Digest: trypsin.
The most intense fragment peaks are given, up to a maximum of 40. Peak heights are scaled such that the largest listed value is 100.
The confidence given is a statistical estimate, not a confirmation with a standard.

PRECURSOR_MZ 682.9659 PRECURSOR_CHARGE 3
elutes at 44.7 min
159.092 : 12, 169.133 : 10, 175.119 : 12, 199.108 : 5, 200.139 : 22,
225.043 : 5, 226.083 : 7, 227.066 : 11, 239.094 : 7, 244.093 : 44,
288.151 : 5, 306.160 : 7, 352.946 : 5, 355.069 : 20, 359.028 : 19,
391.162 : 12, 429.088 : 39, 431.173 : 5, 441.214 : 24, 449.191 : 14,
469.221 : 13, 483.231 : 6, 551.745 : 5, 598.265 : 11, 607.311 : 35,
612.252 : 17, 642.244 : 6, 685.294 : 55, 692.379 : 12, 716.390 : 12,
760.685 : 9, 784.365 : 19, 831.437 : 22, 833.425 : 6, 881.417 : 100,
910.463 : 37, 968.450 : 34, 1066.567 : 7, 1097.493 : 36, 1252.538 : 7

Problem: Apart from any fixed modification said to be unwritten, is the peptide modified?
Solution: No modifications to list.

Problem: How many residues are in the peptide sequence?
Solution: 17 residues in total.

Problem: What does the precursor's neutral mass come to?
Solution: It comes to 2045.876 Da, via (m/z − 1.00728) × 3.

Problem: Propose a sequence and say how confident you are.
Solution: DQFWSNTAESPVSEYMR - confident, 99%

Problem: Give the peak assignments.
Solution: 159.092 -> imm(W); 175.119 -> y1; 226.083 -> b2-H2O; 227.066 -> b2-NH3; 244.093 -> b2; 288.151 -> y2-H2O; 306.160 -> y2; 391.162 -> b3; 441.214 -> y7(2+); 469.221 -> y3; 598.265 -> y4; 685.294 -> y5; 784.365 -> y6; 881.417 -> y7; 968.450 -> y8; 1097.493 -> y9; 1252.538 -> y11-NH3